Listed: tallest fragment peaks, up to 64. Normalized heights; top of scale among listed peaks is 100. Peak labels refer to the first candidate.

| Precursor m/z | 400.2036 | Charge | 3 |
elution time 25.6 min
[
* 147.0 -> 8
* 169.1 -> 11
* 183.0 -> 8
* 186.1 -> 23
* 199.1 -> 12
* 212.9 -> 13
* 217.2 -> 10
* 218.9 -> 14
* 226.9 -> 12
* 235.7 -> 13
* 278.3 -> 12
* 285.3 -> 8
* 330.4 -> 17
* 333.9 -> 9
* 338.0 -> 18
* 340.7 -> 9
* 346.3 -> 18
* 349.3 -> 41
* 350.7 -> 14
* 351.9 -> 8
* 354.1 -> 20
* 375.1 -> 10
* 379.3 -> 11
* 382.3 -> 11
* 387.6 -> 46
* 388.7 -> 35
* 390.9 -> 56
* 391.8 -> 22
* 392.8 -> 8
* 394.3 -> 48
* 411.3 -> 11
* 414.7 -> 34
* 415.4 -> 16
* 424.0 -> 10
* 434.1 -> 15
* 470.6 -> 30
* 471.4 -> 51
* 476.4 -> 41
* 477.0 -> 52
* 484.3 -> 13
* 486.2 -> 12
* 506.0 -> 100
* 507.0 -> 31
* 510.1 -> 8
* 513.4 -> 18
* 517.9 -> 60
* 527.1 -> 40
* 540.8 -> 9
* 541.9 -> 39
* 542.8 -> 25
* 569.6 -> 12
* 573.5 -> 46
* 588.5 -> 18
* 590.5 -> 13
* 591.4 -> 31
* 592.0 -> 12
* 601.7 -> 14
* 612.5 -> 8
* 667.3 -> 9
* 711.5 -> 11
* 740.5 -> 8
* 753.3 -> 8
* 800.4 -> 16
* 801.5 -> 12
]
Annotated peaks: 147.0 is y1+ +K, 235.7 is y4++ +HGE, 285.3 is y5++ +V, 349.3 is y6++ +Q, 414.7 is y7++ +M, 471.4 is y8++ +L, 434.1 is b7++, 527.1 is b9++ +GE, 354.1 is b3-NH3+, 484.3 is b4-H2O+, 517.9 is b9-H2O++, 394.3 is precursor-H2O+++
First choice: QELMQVHGEK (98%)
Modifications: none | Cleavages seen: 7 of 9 | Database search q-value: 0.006 | Taxon: Homo sapiens | Precursor neutral mass: 1197.589 Da

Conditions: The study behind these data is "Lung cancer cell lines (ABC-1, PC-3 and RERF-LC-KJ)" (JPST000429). The sample was sourced from Homo sapiens. The sample: strain: RERF-LC-KJ; material: cells; health: lung adenocarcinoma. The digest was prepared with trypsin. The fragmentation method was CID, and the measurements were made on LTQ Orbitrap. Fragment masses are of low resolution, good to about 0.5 m/z.